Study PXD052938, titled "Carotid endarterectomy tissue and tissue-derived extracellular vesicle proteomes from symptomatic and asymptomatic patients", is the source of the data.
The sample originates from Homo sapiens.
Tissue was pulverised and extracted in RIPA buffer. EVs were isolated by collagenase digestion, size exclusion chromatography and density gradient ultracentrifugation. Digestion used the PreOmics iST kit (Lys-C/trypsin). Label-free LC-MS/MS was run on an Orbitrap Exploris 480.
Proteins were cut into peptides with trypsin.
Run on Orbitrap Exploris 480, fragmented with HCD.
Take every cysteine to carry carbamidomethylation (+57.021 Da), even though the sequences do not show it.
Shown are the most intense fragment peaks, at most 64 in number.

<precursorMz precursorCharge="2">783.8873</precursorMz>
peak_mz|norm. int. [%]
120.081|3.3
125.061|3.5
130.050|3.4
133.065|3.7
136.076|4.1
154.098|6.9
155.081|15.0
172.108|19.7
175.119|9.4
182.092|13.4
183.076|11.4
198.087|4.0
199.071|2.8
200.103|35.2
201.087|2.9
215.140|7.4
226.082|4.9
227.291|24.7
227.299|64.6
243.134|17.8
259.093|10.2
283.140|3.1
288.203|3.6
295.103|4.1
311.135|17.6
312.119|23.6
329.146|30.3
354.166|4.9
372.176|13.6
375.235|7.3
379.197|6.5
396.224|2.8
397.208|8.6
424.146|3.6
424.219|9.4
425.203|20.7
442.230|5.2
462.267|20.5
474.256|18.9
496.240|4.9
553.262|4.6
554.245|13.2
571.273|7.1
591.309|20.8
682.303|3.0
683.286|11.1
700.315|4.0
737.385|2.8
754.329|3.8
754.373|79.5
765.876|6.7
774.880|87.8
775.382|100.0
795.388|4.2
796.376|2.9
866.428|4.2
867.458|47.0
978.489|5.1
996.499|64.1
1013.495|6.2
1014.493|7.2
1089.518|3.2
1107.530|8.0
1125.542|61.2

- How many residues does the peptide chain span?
  It contains 13 residues.

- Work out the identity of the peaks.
  y1: 175.119
y2: 288.203
y3: 375.235
y4: 462.267
y5: 591.309
y6: 754.373
y7: 867.458
y8: 996.499
y9: 1125.542
b2: 200.103
b3: 329.146
b4: 442.230
b5: 571.273
b6: 700.315
y8-H2O: 978.489
y9-H2O: 1107.530
b2-H2O: 182.092
b2-NH3: 183.076
b3-H2O: 311.135
b3-NH3: 312.119
b4-H2O: 424.219
b4-NH3: 425.203
b5-H2O: 553.262
b5-NH3: 554.245
b6-H2O: 682.303
b6-NH3: 683.286
b7-H2O: 795.388
b7-NH3: 796.376
a2: 172.108
precursor-H2O^2+: 774.880
int(AE): 201.087
int(EL-CO): 215.140
int(EL): 243.134
int(EE): 259.093
int(ELE-H2O): 354.166
int(ELE): 372.176
immonium Y: 136.076
precursor-H2O^2+ isotope: 775.382

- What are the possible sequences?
  1. QAELEEIYESSIR: 0.99

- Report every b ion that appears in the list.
  b2, b3, b4, b5 and b6.

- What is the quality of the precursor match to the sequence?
  Calc. m/z 783.8859, error +1.7 ppm.